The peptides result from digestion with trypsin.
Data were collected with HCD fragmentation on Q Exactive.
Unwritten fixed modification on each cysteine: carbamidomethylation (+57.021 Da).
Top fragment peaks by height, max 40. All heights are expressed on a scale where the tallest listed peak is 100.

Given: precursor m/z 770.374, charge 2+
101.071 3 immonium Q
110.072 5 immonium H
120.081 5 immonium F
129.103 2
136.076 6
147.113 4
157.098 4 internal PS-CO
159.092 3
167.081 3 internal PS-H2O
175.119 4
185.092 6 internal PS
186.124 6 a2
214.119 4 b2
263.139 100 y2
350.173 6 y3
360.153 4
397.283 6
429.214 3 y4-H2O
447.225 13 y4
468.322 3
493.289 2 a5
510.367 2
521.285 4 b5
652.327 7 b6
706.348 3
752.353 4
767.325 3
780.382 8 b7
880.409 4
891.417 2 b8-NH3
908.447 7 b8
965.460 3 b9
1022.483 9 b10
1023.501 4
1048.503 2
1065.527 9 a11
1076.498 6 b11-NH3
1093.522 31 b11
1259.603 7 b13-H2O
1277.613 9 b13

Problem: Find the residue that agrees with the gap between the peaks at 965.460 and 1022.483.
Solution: Peak-to-peak difference 57.023; matches glycine (G), residue mass 57.021.

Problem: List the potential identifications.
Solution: {"NVLGHMQQGGAPSPF": "99%"}

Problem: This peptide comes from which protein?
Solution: ATP-dependent 6-phosphofructokinase, platelet type (PFKP, Q01813, Homo sapiens), residues 667 to 681; the same sequence is also encoded elsewhere (other genes: 25).

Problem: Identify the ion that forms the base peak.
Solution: It is y2 at m/z 263.139: the last 2 residues (PF), charge 1+.

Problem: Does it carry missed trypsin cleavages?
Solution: No missed cleavages.

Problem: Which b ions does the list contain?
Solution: b2, b5, b6, b7, b8, b9, b10, b11 and b13.